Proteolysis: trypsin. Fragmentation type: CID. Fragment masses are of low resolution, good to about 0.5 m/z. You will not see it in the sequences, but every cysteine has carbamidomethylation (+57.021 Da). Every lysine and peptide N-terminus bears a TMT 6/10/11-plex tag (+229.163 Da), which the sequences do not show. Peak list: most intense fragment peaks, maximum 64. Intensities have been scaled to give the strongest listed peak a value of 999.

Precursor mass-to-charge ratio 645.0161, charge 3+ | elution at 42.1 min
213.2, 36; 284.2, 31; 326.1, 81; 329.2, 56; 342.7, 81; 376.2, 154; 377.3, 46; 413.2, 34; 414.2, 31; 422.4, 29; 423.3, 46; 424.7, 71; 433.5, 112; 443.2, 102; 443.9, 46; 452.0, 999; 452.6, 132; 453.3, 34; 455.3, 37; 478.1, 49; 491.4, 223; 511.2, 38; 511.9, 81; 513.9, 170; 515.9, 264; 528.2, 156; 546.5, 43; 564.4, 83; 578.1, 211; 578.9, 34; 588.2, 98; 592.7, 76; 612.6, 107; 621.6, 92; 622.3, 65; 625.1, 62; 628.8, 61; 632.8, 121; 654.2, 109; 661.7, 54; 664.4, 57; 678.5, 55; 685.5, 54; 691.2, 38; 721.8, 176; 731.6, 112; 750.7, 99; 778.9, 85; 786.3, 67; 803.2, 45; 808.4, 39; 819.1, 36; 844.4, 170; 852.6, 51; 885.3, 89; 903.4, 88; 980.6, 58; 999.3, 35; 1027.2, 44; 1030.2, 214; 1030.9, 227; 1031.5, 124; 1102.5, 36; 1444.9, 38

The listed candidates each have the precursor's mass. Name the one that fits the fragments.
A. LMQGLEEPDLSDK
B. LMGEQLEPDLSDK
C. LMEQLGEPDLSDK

It is C, LMEQLGEPDLSDK. Matching b and y ions: 7 for A, 7 for B and 9 for C.

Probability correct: 0.99
Peaks accounted for: y1 376.2 | y1 iso1 377.3 | y6-H2O++ 443.2 | y6++ 452.0 | y2 491.4 | b7++ 515.9 | b8++ 564.4 | y3 578.1 | y3 iso1 578.9 | b10++ 678.5 | y4 691.2 | b5 844.4 | y6 903.4